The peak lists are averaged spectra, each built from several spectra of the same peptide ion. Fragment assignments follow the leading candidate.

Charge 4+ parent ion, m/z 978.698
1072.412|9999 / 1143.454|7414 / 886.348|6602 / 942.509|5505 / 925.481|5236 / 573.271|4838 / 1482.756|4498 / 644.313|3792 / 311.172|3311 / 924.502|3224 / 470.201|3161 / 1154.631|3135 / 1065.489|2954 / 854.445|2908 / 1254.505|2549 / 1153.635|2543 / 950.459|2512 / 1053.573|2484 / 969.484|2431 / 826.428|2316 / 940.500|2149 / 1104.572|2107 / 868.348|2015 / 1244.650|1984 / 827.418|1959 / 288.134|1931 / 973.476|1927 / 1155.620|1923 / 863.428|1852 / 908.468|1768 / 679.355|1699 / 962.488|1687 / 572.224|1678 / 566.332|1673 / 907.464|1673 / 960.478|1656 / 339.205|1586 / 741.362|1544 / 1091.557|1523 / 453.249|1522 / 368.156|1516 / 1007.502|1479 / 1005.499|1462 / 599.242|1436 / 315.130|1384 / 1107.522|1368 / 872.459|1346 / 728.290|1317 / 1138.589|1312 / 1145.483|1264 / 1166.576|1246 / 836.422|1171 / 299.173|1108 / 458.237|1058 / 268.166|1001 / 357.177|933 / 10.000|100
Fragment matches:
- 470.201: y4
- 599.242: y5
- 728.290: y6
- 886.348: y8
- 1072.412: y10
- 1143.454: y11
- 572.224: y11++
- 942.509: b9
- 315.130: y3-H2O
- 868.348: y8-H2O
- 1254.505: y12-NH3
- 288.134: b3-H2O
- 741.362: b7-NH3
- 854.445: b8-NH3
- 924.502: b9-H2O
- 925.481: b9-NH3
- 268.166: internal-APV
- 299.173: internal-NLA
- 339.205: internal-PQL
- 453.249: internal-PQLN
- 566.332: internal-PQLNL
Proposed peptides:
- GTFPQLNLAPVN[Deamidated]FDALFM[Oxidation]N[Deamidated]YLQQQAGEGTEEHQDA, 55%
- none of these, 45%

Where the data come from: Sample: Escherichia coli. MS2 fragmentation method: HCD.